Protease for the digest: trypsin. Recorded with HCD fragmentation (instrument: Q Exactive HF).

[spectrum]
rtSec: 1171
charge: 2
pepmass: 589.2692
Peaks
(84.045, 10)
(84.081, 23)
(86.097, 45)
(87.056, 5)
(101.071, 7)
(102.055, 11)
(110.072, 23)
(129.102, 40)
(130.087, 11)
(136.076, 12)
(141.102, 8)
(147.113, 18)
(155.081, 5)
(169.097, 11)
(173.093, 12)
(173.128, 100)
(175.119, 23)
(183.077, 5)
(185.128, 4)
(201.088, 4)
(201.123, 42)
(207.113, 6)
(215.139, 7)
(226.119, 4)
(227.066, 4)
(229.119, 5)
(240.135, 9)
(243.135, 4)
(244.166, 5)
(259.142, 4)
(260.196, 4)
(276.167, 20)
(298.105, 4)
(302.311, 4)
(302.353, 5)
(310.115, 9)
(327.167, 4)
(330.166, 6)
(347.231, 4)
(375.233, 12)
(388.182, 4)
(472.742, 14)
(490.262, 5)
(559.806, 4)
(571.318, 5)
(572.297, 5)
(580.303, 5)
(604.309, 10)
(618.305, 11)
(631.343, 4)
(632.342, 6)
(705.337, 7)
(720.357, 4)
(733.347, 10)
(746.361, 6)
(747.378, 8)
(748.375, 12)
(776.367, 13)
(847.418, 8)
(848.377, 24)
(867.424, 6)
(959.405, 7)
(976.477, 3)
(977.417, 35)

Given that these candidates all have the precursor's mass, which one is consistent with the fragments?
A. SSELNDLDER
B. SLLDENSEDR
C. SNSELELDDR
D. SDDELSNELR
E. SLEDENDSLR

E - SLEDENDSLR.

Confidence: confident, 99%
Ions assigned: 175.119 y1 | 375.233 y3 | 490.262 y4 | 604.309 y5 | 733.347 y6 | 848.377 y7 | 977.417 y8 | 201.123 b2 | 330.166 b3 | 959.405 y8-H2O | 173.128 a2 | 215.139 internal-LE-CO | 243.135 internal-LE | 84.045 E-H2O immonium | 86.097 L/I immonium | 87.056 N immonium | 102.055 E immonium